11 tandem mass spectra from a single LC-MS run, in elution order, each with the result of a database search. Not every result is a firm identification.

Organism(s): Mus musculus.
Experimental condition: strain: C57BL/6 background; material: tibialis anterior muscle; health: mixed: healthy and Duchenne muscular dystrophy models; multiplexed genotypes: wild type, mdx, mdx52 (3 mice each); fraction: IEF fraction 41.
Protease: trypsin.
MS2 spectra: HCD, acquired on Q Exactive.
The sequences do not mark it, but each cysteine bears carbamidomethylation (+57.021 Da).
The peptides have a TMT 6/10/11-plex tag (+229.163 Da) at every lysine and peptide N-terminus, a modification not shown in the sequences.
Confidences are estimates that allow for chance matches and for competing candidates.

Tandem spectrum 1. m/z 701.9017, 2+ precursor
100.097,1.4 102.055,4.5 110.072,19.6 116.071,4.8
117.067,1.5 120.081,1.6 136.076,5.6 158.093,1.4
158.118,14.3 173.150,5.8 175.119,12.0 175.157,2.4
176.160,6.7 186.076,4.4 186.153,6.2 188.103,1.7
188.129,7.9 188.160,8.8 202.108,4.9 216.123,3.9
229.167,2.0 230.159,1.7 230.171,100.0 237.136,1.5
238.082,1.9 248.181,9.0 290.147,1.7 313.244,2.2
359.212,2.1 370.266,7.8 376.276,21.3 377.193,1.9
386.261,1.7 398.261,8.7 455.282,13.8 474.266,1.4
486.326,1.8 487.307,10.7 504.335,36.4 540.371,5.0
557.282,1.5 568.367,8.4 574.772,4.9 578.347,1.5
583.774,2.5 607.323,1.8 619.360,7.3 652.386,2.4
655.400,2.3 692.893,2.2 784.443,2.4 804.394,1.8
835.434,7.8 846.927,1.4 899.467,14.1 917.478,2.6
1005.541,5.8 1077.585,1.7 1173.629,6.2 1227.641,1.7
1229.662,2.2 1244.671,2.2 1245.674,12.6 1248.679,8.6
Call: PAGLSEDQK
Estimated probability: 99%
Modifications: only the fixed ones
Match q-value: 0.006
Protein match: Cardiomyopathy-associated protein 5 (Cmya5, Q70KF4)
Position in protein: 2609-2617
Organism: Mus musculus
Residues the ladder does not order: P1-A2
Marked peaks: 230.171 tag ion; 504.335 y_2; 376.276 y_1; 899.467 b_7; 455.282 b_3; 487.307 y_2-NH3; 398.261 b_2; 568.367 b_4; 370.266 a_2; 835.434 y_5; 619.360 y_3; 1005.541 y_7; 540.371 a_4; 102.055 immonium E; 784.443 b_6; 655.400 b_5; 692.893 precursor-H2O²⁺; 486.326 y_2-H2O

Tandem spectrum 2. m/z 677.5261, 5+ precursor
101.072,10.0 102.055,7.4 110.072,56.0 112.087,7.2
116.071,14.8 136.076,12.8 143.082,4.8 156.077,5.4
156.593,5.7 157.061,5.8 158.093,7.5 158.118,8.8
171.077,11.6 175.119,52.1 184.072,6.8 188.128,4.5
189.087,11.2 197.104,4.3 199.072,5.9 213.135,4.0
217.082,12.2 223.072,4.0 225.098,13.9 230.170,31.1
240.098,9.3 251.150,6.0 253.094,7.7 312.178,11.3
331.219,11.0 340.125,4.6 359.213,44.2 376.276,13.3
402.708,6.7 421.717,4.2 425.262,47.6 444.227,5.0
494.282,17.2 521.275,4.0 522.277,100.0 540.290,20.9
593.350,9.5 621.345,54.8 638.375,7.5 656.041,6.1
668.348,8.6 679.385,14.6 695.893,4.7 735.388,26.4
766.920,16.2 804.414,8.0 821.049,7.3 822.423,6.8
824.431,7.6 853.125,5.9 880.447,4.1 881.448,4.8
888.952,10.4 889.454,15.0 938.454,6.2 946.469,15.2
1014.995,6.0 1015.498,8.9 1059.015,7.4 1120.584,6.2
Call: EYVNSTSEESHDEDE(me)IRPVQQQDLHR
Estimated probability: 75%
Not ruled out: EYVNSTSEESHDEDEIR(me)PVQQQDLHR - 10%; something unlisted - 15%
The doubt is over which residue is modified.
Protein match: Outer mitochondrial transmembrane helix translocase (Atad1, Q9D5T0)
Position in protein: 313-338
Organism: Mus musculus
Marked peaks (best match): 522.277 b_2; 110.072 immonium H; 621.345 b_3; 175.119 y_1; 425.262 y_3; 359.213 b_1; 230.170 tag ion; 735.388 b_4; 540.290 y_4; 494.282 a_2; 766.920 y_12²⁺; 946.469 y_15²⁺; 889.454 y_14²⁺+i; 225.098 int SH; 136.076 immonium Y; 217.082 int SE; 171.077 int ST-H2O; 312.178 y_2; 189.087 int ST; 331.219 a_1; 888.952 y_14²⁺; 101.072 immonium Q; 593.350 a_3; 1015.498 y_16²⁺+i; 668.348 y_5; 804.414 b_5-H2O; 253.094 int HD; 824.431 y_13²⁺; 158.093 y_1-NH3; 102.055 immonium E; 821.049 y_20³⁺; 112.087 immonium R-NH3; 822.423 b_5; 1120.584 y_9; 1014.995 y_16²⁺; 251.150 int LH; 199.072 int SE-H2O; 156.593 y_2²⁺; 340.125 int SHD; 197.104 int SH-CO; 880.447 y_14-NH3²⁺; 213.135 y_3²⁺

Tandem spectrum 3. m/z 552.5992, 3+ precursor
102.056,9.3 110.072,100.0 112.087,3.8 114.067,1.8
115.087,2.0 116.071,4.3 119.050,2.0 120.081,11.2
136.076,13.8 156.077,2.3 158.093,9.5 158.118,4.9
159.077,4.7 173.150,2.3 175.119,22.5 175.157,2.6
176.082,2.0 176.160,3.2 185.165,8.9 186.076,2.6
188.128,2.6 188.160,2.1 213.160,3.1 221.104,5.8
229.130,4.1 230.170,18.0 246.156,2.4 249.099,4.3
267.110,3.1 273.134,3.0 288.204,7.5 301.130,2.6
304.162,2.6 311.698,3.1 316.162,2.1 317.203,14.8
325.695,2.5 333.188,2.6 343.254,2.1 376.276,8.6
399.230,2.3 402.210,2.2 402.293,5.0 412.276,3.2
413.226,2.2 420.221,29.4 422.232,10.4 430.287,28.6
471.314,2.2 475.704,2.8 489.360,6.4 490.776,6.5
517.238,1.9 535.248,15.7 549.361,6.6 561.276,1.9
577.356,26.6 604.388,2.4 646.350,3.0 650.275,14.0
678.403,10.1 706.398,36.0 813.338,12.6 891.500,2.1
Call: SLFEHYDDSSAR
Estimated probability: 99%
Modifications: only the fixed ones
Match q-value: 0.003
Protein match: Cardiomyopathy-associated protein 5 (Cmya5, Q70KF4)
Position in protein: 3353-3364
Organism: Mus musculus
Residues the ladder does not order: none
Marked peaks: 110.072 immonium H; 706.398 b_4; 420.221 y_4; 430.287 b_2; 577.356 b_3; 175.119 y_1; 230.170 tag ion; 535.248 y_5; 317.203 b_1; 650.275 y_6; 136.076 immonium Y; 813.338 y_7; 120.081 immonium F; 422.232 b_5²⁺; 678.403 a_4; 158.093 y_1-NH3; 102.056 immonium E; 549.361 a_3; 402.293 a_2; 159.077 int SA; 249.099 int EH-H2O; 229.130 y_2-NH3; 112.087 immonium R-NH3; 412.276 b_2-H2O; 267.110 int EH; 273.134 int HY-CO; 475.704 y_8²⁺; 301.130 int HY; 333.188 y_3; 246.156 y_2; 413.226 b_5-H2O²⁺; 402.210 y_4-H2O; 316.162 y_3-NH3; 517.238 y_5-H2O; 561.276 b_7²⁺

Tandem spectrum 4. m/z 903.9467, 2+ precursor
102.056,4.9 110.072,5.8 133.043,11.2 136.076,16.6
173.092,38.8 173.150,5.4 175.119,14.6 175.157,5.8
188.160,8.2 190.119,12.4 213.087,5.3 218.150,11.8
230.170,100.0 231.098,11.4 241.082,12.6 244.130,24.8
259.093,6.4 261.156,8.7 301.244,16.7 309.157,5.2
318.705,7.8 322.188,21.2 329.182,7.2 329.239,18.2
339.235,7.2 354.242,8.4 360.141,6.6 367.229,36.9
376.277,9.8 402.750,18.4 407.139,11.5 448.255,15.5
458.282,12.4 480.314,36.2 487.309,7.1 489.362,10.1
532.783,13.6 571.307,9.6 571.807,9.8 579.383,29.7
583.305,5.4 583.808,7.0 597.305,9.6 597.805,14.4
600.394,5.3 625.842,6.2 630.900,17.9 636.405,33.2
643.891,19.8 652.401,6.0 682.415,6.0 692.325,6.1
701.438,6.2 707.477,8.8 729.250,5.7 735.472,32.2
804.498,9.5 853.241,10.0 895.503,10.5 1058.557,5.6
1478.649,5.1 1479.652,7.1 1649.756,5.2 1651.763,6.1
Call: VTGLTED(-h2o)HEYEFR
Estimated probability: 65%
Not ruled out: VTGLTE(-h2o)DHEYEFR - 10%; something unlisted - 25%
The doubt is over which residue is modified.
Marked peaks (best match): 230.170 tag ion; 322.188 y_2; 329.239 b_1; 301.244 a_1; 136.076 immonium Y; 175.119 y_1; 532.783 b_8²⁺; 597.305 b_9²⁺; 1479.652 y_12+i; 487.309 b_3; 701.438 b_5; 110.072 immonium H; 600.394 b_4; 1478.649 y_12; 102.056 immonium E

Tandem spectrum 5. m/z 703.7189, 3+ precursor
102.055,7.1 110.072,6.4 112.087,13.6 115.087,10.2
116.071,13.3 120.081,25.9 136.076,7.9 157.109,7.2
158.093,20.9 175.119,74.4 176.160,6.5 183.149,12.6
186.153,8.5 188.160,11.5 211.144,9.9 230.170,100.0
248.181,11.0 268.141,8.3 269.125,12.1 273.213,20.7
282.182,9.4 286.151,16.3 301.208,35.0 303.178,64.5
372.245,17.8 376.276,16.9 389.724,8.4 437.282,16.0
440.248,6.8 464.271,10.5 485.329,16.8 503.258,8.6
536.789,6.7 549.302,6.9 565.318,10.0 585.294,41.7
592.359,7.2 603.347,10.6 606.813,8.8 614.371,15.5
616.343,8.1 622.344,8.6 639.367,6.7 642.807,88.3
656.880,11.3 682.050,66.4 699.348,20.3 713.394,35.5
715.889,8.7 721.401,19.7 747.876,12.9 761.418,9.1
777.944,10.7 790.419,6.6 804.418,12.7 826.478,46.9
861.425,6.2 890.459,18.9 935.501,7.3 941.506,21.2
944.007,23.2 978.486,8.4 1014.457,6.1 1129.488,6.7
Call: AALEM(ox)KEEELVSER selected as M+1
Estimated probability: 99%
Modifications: oxidation on M5
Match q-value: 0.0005
Protein match: ATP-binding cassette sub-family D member 1 (Abcd1, P48410)
Position in protein: 368-381
Organism: Mus musculus
Residues the ladder does not order: M5-E7, L10-E13
Marked peaks: 230.170 tag ion; 175.119 y_1; 682.050 precursor-CH4SO³⁺; 301.208 b_1; 158.093 y_1-NH3; 273.213 a_1; 372.245 b_2; 485.329 b_3; 286.151 y_2-H2O; 614.371 b_4; 112.087 immonium R-NH3; 603.347 y_5; 157.109 y_1-H2O; 102.055 immonium E; 861.425 y_7

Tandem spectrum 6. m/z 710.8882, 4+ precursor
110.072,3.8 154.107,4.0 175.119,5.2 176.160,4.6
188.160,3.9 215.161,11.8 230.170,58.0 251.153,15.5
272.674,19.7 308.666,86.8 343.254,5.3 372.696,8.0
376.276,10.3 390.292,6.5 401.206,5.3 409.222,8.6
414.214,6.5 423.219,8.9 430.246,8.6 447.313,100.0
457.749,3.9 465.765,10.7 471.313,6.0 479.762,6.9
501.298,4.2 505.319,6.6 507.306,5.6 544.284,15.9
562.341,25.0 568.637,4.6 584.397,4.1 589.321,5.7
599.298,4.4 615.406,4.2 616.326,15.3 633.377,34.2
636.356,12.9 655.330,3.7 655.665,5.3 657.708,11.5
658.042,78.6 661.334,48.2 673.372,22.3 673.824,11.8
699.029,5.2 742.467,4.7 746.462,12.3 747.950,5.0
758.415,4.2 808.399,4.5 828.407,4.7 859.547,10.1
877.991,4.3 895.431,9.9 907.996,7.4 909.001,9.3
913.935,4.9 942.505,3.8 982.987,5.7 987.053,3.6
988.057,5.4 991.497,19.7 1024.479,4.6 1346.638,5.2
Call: no confident match

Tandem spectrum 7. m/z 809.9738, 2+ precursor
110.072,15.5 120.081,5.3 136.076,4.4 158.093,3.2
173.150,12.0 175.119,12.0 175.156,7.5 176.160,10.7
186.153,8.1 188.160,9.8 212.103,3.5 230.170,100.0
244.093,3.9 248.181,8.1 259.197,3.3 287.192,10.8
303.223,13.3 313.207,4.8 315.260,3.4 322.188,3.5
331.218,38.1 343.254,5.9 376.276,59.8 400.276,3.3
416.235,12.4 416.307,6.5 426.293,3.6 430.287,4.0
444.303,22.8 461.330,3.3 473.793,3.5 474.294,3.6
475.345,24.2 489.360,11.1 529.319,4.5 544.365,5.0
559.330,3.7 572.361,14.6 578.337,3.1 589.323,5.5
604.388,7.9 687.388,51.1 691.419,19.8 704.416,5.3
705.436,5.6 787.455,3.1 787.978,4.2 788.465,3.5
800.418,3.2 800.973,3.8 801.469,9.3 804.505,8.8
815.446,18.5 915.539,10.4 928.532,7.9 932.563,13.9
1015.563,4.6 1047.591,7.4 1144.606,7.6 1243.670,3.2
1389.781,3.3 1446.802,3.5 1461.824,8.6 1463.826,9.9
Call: DANRQISDLK selected as M+1
Estimated probability: 99%
Modifications: only the fixed ones
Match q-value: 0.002
Residues the ladder does not order: D1-A2, N3-R4
Marked peaks: 230.170 tag ion; 376.276 y_1; 691.419 y_4; 932.563 y_6; 416.235 b_2; 489.360 y_2; 915.539 y_6-NH3; 804.505 y_5; 604.388 y_3

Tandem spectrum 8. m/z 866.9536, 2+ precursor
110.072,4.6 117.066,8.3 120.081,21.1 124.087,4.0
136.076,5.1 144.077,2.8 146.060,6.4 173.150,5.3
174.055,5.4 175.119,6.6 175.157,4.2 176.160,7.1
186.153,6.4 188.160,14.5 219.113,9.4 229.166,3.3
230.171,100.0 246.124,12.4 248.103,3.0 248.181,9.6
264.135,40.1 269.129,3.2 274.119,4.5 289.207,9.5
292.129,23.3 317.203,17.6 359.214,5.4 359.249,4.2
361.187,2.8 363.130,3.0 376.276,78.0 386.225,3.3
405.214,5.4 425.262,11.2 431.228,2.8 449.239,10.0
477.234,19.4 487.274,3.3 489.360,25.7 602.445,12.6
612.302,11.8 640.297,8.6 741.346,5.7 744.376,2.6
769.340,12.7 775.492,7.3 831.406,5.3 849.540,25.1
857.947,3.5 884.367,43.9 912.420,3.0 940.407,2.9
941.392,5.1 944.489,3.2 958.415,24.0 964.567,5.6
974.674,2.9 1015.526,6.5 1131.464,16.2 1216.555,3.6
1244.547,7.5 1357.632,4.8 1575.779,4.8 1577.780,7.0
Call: SCYEDGW(kyn)LIK
Estimated probability: 90%
Modifications: oxidation to kynurenine on W7
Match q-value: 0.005
Protein match: Glycine cleavage system H protein, mitochondrial (Gcsh, Q91WK5)
Position in protein: 134-143
Organism: Mus musculus
Residues the ladder does not order: none
Marked peaks: 230.171 tag ion; 376.276 y_1; 884.367 b_5; 489.360 y_2; 849.540 y_5; 477.234 b_2; 317.203 b_1; 1131.464 b_7; 769.340 b_4; 602.445 y_3; 612.302 a_3; 449.239 a_2; 289.207 a_1; 640.297 b_3; 1244.547 b_8; 775.492 y_4-NH3; 741.346 a_4; 964.567 y_6; 941.392 b_6; 136.076 immonium Y; 1357.632 b_9; 359.249 y_1-NH3; 1216.555 a_8; 857.947 precursor-H2O²⁺; 363.130 int DGW(kyn); 248.103 int GW(kyn); 361.187 int GW(kyn)L

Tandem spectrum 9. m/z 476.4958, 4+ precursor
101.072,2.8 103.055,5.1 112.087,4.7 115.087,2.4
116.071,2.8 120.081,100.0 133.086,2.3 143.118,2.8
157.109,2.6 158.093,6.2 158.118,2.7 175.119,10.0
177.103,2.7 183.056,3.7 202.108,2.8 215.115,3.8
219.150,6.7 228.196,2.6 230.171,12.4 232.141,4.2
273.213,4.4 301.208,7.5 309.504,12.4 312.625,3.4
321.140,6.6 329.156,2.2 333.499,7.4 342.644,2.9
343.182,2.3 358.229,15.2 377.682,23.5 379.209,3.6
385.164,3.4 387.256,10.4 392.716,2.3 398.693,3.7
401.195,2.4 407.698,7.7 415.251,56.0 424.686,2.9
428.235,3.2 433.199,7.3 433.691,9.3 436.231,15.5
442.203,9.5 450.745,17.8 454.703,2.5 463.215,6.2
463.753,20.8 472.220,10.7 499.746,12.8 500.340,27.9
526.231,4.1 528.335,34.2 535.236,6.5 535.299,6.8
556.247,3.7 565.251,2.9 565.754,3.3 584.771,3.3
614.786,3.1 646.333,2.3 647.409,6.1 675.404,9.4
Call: AGGLFVADEIQVGFGR with a calcium ion in place of two protons (+37.947 Da) (unlocalised)
Estimated probability: 90%
Protein match: 5-phosphohydroxy-L-lysine phospho-lyase (Phykpl, Q8R1K4)
Position in protein: 239-254
Organism: Mus musculus
Marked peaks: 120.081 immonium F; 415.251 b_3; 528.335 b_4; 500.340 a_4; 436.231 y_4; 358.229 b_2; 230.171 tag ion; 472.220 y_8²⁺; 387.256 a_3; 175.119 y_1; 675.404 b_5; 301.208 b_1; 535.299 y_5; 158.093 y_1-NH3; 463.215 y_8-H2O²⁺; 647.409 a_5; 112.087 immonium R-NH3; 273.213 a_1; 232.141 y_2; 215.115 y_2-NH3; 556.247 y_10-H2O²⁺; 379.209 y_3; 565.754 y_10²⁺+i; 614.786 y_11²⁺; 565.251 y_10²⁺; 101.072 immonium Q; 157.109 y_1-H2O; 646.333 y_6-NH3

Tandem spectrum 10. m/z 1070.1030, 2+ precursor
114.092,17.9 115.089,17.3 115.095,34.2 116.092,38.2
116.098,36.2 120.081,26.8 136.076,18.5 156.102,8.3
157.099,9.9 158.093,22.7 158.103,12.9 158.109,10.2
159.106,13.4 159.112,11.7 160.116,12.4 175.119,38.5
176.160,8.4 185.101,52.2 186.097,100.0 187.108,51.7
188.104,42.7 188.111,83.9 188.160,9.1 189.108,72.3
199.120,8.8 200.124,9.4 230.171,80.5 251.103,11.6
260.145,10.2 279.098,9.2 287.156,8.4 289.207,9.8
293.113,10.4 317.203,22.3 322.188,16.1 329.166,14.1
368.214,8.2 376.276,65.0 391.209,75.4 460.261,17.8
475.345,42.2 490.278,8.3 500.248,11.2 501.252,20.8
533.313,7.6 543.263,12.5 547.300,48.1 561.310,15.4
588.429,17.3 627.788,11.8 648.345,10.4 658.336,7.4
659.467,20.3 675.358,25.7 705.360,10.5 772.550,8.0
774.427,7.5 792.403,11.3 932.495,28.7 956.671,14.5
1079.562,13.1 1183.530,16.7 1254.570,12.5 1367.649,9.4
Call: SE(me)TSGSFEDALLAIVK
Estimated probability: 90%
Modifications: methylation on E2
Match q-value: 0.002
Protein match: Annexin A4 (Anxa4, P97429)
Position in protein: 226-241
Organism: Mus musculus
Residues the ladder does not order: S6-D9
Marked peaks: 230.171 tag ion; 376.276 y_1; 475.345 y_2; 120.081 immonium F; 317.203 b_1; 659.467 y_4; 460.261 b_2; 588.429 y_3; 1183.530 b_9; 561.310 b_3; 956.671 y_7; 1254.570 b_10; 705.360 b_5; 648.345 b_4; 289.207 a_1; 1367.649 b_11; 772.550 y_5; 533.313 a_3

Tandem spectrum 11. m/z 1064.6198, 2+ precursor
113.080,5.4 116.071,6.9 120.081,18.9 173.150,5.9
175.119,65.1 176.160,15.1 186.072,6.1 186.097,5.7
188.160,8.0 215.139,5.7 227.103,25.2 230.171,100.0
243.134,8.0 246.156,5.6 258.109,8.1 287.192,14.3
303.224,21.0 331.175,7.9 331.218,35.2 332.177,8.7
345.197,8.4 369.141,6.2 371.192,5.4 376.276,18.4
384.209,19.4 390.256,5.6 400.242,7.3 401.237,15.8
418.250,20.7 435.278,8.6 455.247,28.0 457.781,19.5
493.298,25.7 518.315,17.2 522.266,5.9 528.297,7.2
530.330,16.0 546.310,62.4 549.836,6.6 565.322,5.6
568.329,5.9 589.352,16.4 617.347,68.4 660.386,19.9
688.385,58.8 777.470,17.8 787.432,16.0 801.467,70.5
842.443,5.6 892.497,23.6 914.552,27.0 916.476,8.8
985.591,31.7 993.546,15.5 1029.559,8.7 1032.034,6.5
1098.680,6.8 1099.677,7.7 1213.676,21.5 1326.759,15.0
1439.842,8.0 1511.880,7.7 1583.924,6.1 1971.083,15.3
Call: TSQAALLALLEQELIER selected as M+1
Estimated probability: 99%
Modifications: only the fixed ones
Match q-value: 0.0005
Protein match: Serine/threonine-protein phosphatase 4 regulatory subunit 1 (Ppp4r1, Q8K2V1)
Position in protein: 150-166
Organism: Mus musculus
Residues the ladder does not order: Q12-E13, L14-E16
Marked peaks: 230.171 tag ion; 801.467 b_6; 617.347 b_4; 175.119 y_1; 546.310 b_3; 688.385 b_5; 331.218 b_1; 985.591 b_8; 914.552 b_7; 1213.676 y_10; 303.224 a_1; 418.250 b_2; 660.386 a_5; 518.315 a_3; 589.352 a_4; 530.330 y_4; 787.432 y_6; 1326.759 y_11; 916.476 y_7; 1029.559 y_8; 258.109 int EQ; 1439.842 y_12; 243.134 int LE; 1099.677 b_9+i; 400.242 b_2-H2O; 528.297 b_3-H2O; 1098.680 b_9; 215.139 int LE-CO; 390.256 a_2; 371.192 int LEQ